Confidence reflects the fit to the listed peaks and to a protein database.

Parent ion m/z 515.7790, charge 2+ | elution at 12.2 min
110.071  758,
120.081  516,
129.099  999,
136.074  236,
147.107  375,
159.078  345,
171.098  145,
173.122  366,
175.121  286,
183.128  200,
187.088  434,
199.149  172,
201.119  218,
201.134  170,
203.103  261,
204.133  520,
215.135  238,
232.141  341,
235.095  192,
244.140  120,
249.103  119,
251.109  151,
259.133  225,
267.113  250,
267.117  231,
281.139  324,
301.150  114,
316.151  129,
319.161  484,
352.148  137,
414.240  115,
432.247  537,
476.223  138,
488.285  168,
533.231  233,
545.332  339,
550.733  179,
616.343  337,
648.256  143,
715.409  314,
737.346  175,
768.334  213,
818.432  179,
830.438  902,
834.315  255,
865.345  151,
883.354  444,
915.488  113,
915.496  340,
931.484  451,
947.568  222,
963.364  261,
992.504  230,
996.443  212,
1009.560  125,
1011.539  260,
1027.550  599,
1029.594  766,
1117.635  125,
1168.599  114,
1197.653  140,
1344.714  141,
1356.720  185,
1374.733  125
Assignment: VTDVQEALR, probability 90%
Error: -2.0 ppm | Backbone bonds with an ion: 6 of 8 | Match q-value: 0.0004 | Order taken from the database: E6-L8
Interpreted peaks: 175.12 = y1, 488.29 = y4, 616.34 = y5, 715.41 = y6, 830.44 = y7, 931.48 = y8, 316.15 = b3

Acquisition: The protease here was trypsin.